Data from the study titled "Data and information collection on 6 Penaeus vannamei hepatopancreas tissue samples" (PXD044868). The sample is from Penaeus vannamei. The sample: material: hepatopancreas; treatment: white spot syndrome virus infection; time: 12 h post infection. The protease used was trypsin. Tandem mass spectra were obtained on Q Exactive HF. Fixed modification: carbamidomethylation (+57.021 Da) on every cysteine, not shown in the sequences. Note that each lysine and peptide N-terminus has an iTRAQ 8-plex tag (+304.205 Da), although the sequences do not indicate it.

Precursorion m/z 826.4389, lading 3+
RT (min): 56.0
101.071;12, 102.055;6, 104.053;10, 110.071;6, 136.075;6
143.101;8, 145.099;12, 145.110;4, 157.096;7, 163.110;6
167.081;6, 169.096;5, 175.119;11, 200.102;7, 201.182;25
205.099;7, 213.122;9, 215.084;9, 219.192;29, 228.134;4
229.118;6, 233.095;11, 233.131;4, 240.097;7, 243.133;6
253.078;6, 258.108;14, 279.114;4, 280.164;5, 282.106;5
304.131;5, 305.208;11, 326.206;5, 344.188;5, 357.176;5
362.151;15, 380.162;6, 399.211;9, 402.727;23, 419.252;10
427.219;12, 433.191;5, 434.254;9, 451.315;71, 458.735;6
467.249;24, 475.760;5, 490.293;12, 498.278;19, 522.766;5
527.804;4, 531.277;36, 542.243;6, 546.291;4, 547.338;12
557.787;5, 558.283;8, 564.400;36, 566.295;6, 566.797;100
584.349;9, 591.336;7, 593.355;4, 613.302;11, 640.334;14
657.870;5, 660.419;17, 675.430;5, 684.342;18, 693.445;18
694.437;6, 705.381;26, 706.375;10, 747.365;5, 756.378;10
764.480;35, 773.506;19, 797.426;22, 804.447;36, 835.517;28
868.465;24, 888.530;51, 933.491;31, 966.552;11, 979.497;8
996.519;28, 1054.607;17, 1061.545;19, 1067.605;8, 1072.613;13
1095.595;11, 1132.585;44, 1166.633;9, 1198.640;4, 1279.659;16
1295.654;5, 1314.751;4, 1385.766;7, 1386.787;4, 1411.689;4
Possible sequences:
1. NATNVEQAFMTMAAEIK (99%)
PTMs: only the fixed ones
Molecular formula: C93[13C]14H177N27[15N]2O33S2
Calculated mass: 2476.2915 Da
Share of listed intensity explained: 35%
Measured neutral mass: 2476.295 Da
Stretches of unproven order: none
Peak labels:
101.071,imm(Q)
102.055,imm(E)
104.053,imm(M)
304.131,int TMA
357.176,int VEQ
362.151,int FMT-H2O
380.162,int FMT
419.252,b1
451.315,y1
490.293,b2
564.400,y2
591.336,b3
675.430,y3-H2O
693.445,y3
705.381,b4
764.480,y4
804.447,b5
835.517,y5
933.491,b6
966.552,y6
1061.545,b7
1067.605,y7
1132.585,b8
1198.640,y8
1279.659,b9